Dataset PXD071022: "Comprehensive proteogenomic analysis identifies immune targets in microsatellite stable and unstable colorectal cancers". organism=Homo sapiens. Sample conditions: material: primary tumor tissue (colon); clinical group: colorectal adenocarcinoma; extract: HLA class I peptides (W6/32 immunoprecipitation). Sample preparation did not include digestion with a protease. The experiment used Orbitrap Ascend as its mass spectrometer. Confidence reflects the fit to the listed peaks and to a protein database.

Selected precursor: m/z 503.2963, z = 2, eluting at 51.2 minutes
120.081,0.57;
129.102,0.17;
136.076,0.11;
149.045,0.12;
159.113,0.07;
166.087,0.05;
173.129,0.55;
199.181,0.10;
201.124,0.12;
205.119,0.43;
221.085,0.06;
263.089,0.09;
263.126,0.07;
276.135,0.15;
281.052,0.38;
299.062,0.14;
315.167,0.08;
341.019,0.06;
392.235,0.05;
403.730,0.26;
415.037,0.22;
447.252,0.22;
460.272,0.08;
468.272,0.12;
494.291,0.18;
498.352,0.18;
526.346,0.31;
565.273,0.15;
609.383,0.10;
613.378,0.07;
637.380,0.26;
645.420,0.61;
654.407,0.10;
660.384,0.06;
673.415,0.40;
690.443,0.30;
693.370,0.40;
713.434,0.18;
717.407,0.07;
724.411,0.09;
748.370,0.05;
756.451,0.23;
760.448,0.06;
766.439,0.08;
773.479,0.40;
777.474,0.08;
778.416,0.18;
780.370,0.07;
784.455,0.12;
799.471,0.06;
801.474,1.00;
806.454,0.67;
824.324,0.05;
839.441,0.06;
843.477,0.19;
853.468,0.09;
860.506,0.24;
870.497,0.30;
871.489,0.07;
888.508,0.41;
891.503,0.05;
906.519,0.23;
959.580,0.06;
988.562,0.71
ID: RKAGIFQSV
Confidence: almost certain
Other candidates: none
Elemental formula: C45H76N14O12
Calculated monoisotopic mass: 1004.5767 Da
Mass error: +1.3 ppm
Share of listed intensity explained: 40%
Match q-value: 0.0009
Protein match: Cytochrome c oxidase subunit 6C (COX6C, P09669)
Position in protein: 66-74
Species: Homo sapiens
Measured neutral mass: 1004.578 Da
Marked peaks: 120.08 Imm-F; 205.12 y(2); 315.17 y(3)-H2O; 392.24 b(7)-H2O(2+); 494.29 precursor-H2O(2+); 498.35 a(5); 526.35 b(5); 645.42 a(6); 673.42 b(6); 773.48 a(7); 784.46 b(7)-NH3; 801.47 b(7); 860.51 a(8); 870.50 b(8)-H2O; 888.51 b(8)